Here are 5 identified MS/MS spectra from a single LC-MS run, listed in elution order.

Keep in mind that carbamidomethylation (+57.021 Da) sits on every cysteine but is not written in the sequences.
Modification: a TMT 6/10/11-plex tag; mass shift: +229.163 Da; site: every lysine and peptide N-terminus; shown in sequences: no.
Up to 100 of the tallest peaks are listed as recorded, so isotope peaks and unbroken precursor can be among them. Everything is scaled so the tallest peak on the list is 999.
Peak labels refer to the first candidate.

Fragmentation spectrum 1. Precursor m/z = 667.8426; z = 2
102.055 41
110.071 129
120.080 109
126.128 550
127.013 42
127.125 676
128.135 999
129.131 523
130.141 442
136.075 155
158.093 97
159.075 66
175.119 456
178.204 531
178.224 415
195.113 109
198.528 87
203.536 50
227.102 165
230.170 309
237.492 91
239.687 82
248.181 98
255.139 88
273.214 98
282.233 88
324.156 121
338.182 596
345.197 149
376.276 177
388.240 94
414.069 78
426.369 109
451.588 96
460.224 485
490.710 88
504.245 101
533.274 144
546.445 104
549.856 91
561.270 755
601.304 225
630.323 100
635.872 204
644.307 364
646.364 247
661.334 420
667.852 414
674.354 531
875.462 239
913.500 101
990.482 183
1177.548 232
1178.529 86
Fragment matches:
reporter ion: 128.135
b3+: 561.270
reporter ion: 127.125
y2+: 338.182
reporter ion: 126.128
b4+: 674.354
reporter ion: 129.131
b2+: 460.224
y1+: 175.119
reporter ion: 130.141
y5+: 661.334
y5-NH3+: 644.307
whole tag: 230.170
a4+: 646.364
y7+: 875.462
y8+: 990.482
internal PE: 227.102
Y immonium: 136.075
b1+: 345.197
a3+: 533.274
internal PPE: 324.156
internal PP: 195.113
y1-NH3+: 158.093
E immonium: 102.055
Call: DDTIPPEYR
How sure: almost certain
Competing matches: nothing close
Elemental formula: C56[13C]4H92N13[15N]O20 | Calculated monoisotopic mass: 1333.6717 Da

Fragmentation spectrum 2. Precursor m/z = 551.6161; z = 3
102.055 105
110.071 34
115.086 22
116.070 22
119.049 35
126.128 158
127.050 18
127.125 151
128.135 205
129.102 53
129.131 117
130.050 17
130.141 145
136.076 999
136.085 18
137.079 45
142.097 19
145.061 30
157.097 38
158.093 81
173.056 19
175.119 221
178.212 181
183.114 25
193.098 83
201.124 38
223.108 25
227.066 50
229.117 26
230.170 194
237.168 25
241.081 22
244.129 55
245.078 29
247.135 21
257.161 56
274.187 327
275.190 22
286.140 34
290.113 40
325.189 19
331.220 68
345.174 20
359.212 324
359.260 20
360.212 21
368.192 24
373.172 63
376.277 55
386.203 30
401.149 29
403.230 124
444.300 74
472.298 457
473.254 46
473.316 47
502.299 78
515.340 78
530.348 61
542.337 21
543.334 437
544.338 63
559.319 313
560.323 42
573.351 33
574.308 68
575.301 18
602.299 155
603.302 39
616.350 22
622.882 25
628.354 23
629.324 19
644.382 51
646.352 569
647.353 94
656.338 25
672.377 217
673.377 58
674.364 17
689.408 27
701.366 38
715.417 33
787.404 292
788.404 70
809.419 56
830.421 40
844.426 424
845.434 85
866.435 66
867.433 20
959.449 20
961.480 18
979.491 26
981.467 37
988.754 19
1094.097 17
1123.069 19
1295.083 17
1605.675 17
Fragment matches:
Y immonium: 136.076
y6+: 646.352
b2+: 472.298
b3+: 543.334
b6+: 844.426
y2+: 274.187
b1+: 359.212
y5+: 559.319
b5+: 787.404
y1+: 175.119
b4+: 672.377
reporter ion: 128.135
whole tag: 230.170
reporter ion: 126.128
reporter ion: 127.125
reporter ion: 130.141
y3+: 403.230
reporter ion: 129.131
E immonium: 102.055
y6+ isotope: 647.353
b6+ isotope: 845.434
y1-NH3+: 158.093
a3+: 515.340
y4+: 502.299
a2+: 444.300
b5+ isotope: 788.404
a1+: 331.220
y8+: 866.435
internal SGVE: 373.172
b3+ isotope: 544.338
b4+ isotope: 673.377
y2-NH3+: 257.161
y7+: 809.419
internal SGV: 244.129
internal GV-CO: 129.102
a4+: 644.382
internal ED-H2O: 227.066
Y immonium isotope: 137.079
y5+ isotope: 560.323
internal GV: 157.097
internal VE-CO: 201.124
y9+: 981.467
internal GVE: 286.140
internal SG: 145.061
y3-NH3+: 386.203
internal ED: 245.078
internal VE: 229.117
y2+ isotope: 275.190
b1+ isotope: 360.212
y8+ isotope: 867.433
y6-NH3+: 629.324
internal DG: 173.056
internal SG-H2O: 127.050
Call: ELAEDGYSGVEVR
How sure: almost certain
Competing matches: nothing close
Elemental formula: C68[13C]4H114N17[15N]O26 | Calculated monoisotopic mass: 1651.8256 Da
Likely also present: ENEVEEVKEEGPK [z=4] - y1+ 376.277, b2+ 473.254, y3+ 530.348, b3+ 602.299, b4+ 701.366, b6+ 959.449

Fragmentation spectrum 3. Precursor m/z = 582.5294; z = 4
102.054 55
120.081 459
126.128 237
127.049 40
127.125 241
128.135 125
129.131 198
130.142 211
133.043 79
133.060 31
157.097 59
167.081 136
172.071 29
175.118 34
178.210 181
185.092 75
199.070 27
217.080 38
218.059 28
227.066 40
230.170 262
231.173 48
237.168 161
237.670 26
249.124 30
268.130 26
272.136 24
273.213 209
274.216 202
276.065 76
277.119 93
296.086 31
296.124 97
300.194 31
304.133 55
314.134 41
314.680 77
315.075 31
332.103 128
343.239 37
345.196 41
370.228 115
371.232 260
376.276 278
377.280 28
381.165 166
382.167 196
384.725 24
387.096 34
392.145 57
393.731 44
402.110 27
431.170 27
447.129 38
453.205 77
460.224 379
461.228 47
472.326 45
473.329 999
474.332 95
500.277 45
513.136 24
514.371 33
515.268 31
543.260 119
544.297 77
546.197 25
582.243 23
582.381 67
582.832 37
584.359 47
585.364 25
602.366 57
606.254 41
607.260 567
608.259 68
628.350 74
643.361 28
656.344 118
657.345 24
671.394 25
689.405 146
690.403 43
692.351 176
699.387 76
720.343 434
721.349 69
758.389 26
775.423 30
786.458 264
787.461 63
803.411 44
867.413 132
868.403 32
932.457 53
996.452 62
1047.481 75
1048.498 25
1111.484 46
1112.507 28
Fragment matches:
y2+: 473.329
b3+: 607.260
F immonium: 120.081
b4+: 720.343
b2+: 460.224
y1+: 376.276
y5+: 786.458
whole tag: 230.170
reporter ion: 127.125
reporter ion: 126.128
reporter ion: 130.142
reporter ion: 129.131
a4+: 692.351
y2++: 237.168
y4+: 689.405
internal PS-H2O: 167.081
b5+: 867.413
internal CGN: 332.103
reporter ion: 128.135
b3-CH4SO+: 543.260
b4-CH4SO+: 656.344
internal PSE-H2O: 296.124
y2+ isotope: 474.332
internal FE: 277.119
C(cam) immonium: 133.043
internal DC: 276.065
internal PS: 185.092
b7-CH4SO+: 1047.481
b4+ isotope: 721.349
b3+ isotope: 608.259
y5+ isotope: 787.461
b6+: 996.452
internal PS-CO: 157.097
internal FED: 392.145
y3+: 602.366
E immonium: 102.054
b6-CH4SO+: 932.457
whole tag isotope: 231.173
b2+ isotope: 461.228
y3-H2O+: 584.359
b7+: 1111.484
y5++: 393.731
b5-CH4SO+: 803.411
y4+ isotope: 690.403
internal PSE: 314.134
b1+: 345.196
internal SE: 217.080
internal DCGN: 447.129
internal FE-CO: 249.124
internal GN: 172.071
y1+ isotope: 377.280
internal CG: 218.059
internal CGNV: 431.170
internal SE-H2O: 199.070
y2++ isotope: 237.670
y4-H2O+: 671.394
y3-H2O+ isotope: 585.364
y5-H2O++: 384.725
b4-CH4SO+ isotope: 657.345
Call: DDM(ox)IFEDCGNVPSEPK
How sure: almost certain
Competing matches: nothing close
Elemental formula: C93[13C]8H157N21[15N]2O35S2 | Calculated monoisotopic mass: 2326.0863 Da

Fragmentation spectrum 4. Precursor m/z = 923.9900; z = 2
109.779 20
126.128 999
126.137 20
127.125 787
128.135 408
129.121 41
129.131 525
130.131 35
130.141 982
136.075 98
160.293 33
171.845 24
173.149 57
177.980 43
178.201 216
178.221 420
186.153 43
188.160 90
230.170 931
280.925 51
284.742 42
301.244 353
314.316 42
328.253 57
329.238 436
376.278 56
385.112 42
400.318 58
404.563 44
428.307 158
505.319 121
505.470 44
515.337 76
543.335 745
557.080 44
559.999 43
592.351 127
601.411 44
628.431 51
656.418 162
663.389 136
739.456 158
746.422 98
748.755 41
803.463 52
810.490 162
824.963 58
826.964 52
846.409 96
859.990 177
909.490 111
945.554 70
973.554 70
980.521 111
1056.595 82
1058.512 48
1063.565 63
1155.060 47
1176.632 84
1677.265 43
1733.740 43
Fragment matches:
reporter ion: 126.128
reporter ion: 130.141
whole tag: 230.170
reporter ion: 127.125
b3+: 543.335
reporter ion: 129.131
b1+: 329.238
reporter ion: 128.135
a1+: 301.244
b4+: 656.418
b6-CH4SO+: 810.490
b2+: 428.307
b5-CH4SO+: 739.456
y4+: 663.389
y3+: 592.351
y2+: 505.319
y6-CH4SO+: 909.490
y7-CH4SO+: 980.521
y5-CH4SO+: 746.422
Y immonium: 136.075
a3+: 515.337
b7-CH4SO+: 973.554
a2+: 400.318
reporter ion: 130.131
reporter ion: 126.137
Call: VVDLM(ox)AYM(ox)ASKE
How sure: almost certain
Competing matches: nothing close
Elemental formula: C75[13C]8H137N15[15N]2O25S2 | Calculated monoisotopic mass: 1845.9622 Da

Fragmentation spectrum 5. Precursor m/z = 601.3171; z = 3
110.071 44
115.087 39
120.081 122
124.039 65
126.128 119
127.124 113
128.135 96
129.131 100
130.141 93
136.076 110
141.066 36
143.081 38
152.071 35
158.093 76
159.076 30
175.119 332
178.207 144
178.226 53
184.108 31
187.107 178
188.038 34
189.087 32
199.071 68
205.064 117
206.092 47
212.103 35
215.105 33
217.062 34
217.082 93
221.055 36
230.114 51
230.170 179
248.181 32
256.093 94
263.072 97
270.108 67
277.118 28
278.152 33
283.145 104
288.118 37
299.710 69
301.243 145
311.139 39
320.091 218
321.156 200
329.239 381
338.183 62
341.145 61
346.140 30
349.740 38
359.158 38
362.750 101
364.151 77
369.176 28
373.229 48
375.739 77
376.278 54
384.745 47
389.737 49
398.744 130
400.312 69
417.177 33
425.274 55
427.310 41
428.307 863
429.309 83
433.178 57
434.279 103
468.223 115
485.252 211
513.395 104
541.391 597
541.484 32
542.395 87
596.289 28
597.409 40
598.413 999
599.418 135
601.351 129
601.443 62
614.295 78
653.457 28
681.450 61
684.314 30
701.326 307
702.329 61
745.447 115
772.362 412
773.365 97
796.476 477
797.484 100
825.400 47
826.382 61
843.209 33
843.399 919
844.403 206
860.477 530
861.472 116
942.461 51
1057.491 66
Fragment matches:
b4+: 598.413
y7+: 843.399
b2+: 428.307
b3+: 541.391
b6+: 860.477
b6-CH4SO+: 796.476
y6+: 772.362
b1+: 329.239
y1+: 175.119
y5+: 701.326
internal GM(ox)D: 320.091
y3+: 485.252
y7+ isotope: 844.403
y2-NH3+: 321.156
whole tag: 230.170
internal DV-CO: 187.107
a1+: 301.243
b4+ isotope: 599.418
F immonium: 120.081
reporter ion: 126.128
internal GM(ox): 205.064
y3-NH3+: 468.223
b5+: 745.447
reporter ion: 127.124
Y immonium: 136.076
a3+: 513.395
internal FY-CO: 283.145
b6-CH4SO+ isotope: 797.484
reporter ion: 129.131
y6+ isotope: 773.365
internal M(ox)D: 263.072
reporter ion: 128.135
internal SE: 217.082
reporter ion: 130.141
b3+ isotope: 542.395
b2+ isotope: 429.309
y4+: 614.295
internal SEF: 364.151
y1-NH3+: 158.093
a2+: 400.312
internal SE-H2O: 199.071
internal ASE-H2O: 270.108
y9+: 1057.491
y2+: 338.183
y5+ isotope: 702.329
b5-CH4SO+: 681.450
internal IGM(ox)D: 433.178
y8+: 942.461
internal AAS: 230.114
internal FY: 311.139
internal AA-CO: 115.087
internal AASE: 359.158
internal AA: 143.081
internal ASE: 288.118
internal AS-H2O: 141.066
internal AAS-H2O: 212.103
internal DV: 215.105
internal SE-CO: 189.087
internal AS: 159.076
internal SEF-H2O: 346.140
y4-H2O+: 596.289
internal EF: 277.118
Call: VVIGM(ox)DVAASEFYR
How sure: almost certain
Competing matches: nothing close
Elemental formula: C78[13C]4H129N18[15N]O24S | Calculated monoisotopic mass: 1800.9283 Da

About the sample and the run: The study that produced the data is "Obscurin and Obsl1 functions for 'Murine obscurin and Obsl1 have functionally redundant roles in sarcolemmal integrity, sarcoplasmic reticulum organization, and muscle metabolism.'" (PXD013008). Species of origin: Mus musculus. The sample: run type: fraction series; material: tibialis anterior muscle. Protease used: trypsin. MS instrument: LTQ Orbitrap Elite | fragmentation: HCD.